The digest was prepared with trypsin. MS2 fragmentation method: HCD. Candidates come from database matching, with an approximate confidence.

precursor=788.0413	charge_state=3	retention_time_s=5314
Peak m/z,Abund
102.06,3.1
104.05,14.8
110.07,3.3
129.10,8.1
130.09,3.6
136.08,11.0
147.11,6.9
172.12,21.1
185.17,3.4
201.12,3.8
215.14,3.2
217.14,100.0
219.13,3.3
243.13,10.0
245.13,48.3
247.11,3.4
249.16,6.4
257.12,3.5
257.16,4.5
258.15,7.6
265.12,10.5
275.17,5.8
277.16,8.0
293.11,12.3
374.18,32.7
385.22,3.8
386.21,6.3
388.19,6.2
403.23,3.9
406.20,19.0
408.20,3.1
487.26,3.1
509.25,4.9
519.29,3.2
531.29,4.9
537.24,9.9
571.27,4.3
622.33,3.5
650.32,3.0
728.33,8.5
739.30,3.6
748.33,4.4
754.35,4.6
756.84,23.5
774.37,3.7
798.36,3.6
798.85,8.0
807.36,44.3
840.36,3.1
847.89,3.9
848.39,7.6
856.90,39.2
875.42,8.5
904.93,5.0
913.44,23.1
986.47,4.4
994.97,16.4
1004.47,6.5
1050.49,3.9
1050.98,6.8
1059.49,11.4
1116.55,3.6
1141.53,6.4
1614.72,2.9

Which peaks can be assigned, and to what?
m/z 147.11: y1 +K
m/z 275.17: y2 +Q
m/z 403.23: y3 +Q
m/z 531.29: y4 +Q
m/z 774.37: y6 +NE
m/z 875.42: y7 +T
m/z 1004.47: y8 +E
m/z 1141.53: y9 +H
m/z 571.27: y9++
m/z 728.33: y12++ +GQE
m/z 756.84: y13++ +G
m/z 807.36: y14++ +T
m/z 856.90: y15++ +V
m/z 913.44: y16++ +L
m/z 994.97: y17++ +Y
m/z 1059.49: y18++ +E
m/z 245.13: b2 +ML
m/z 374.18: b3 +E
m/z 537.24: b4 +Y
m/z 650.32: b5 +L
m/z 129.10: y1-H2O
m/z 130.09: y1-NH3
m/z 257.16: y2-H2O
m/z 258.15: y2-NH3
m/z 385.22: y3-H2O
m/z 386.21: y3-NH3
m/z 986.47: y8-H2O
m/z 748.33: y13-NH3++
m/z 798.36: y14-H2O++
m/z 798.85: y14-NH3++
m/z 847.89: y15-H2O++
m/z 848.39: y15-NH3++
m/z 904.93: y16-NH3++
m/z 1050.49: y18-H2O++
m/z 1050.98: y18-NH3++
m/z 217.14: a2
m/z 622.33: a5
m/z 201.12: int. VT
m/z 215.14: int. LE-CO
m/z 243.13: int. LE
m/z 249.16: int. YL-CO
m/z 257.12: int. QQ
m/z 265.12: int. EY-CO
m/z 277.16: int. YL
m/z 293.11: int. EY
m/z 388.19: int. LEY-H2O
m/z 406.20: int. LEY
m/z 102.06: E immonium
m/z 104.05: M immonium
m/z 110.07: H immonium
m/z 136.08: Y immonium

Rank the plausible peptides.
- MLEYLVTGGQEHETNEQQQK, probability 99%

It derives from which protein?
Large neutral amino acids transporter small subunit 3 (SLC43A1, O75387), residues 328 to 347.

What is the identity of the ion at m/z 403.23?
That's y3 at m/z 403.23, in other words the last 3 residues (QQK), charge 1+.

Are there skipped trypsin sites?
Zero missed sites.